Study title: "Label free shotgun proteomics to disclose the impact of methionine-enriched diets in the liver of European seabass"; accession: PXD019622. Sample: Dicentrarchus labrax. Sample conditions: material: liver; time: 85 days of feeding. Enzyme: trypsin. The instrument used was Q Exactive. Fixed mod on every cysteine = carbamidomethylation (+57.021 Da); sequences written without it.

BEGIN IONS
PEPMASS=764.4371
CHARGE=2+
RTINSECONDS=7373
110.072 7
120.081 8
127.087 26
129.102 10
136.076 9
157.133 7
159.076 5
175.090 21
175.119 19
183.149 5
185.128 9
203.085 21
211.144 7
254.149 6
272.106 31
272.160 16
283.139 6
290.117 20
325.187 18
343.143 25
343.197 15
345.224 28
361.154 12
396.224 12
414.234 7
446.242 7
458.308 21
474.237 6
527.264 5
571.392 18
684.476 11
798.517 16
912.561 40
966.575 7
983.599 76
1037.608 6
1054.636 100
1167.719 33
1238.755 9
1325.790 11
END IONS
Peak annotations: 157.13 is int(AL-28) | 159.08 is int(SA) | 175.09 is a2 | 175.12 is y1 | 185.13 is int(AL) | 203.09 is b2 | 254.15 is int(SAL-18) | 272.11 is b3-18 | 272.16 is int(SAL) | 290.12 is b3 | 343.14 is b4-18 | 343.20 is int(SALA) | 345.22 is y3 | 361.15 is b4 | 446.24 is a5 | 458.31 is y4 | 474.24 is b5 | 527.26 is b6-18 | 571.39 is y5 | 684.48 is y6 | 798.52 is y7 | 912.56 is y8 | 966.58 is y9-17 | 983.60 is y9 | 1037.61 is y10-17 | 1054.64 is y10 | 1167.72 is y11 | 1238.76 is y12 | 1325.79 is y13
Candidate: AMSALAANNLLLGLR
Probability correct: 0.99
Chemical formula: C66H118N20O19S; Calculated monoisotopic mass: 1526.8603 Da; Precursor mass error: -0.4 ppm; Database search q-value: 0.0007; Residues the ladder does not order: A1-M2, G13-L14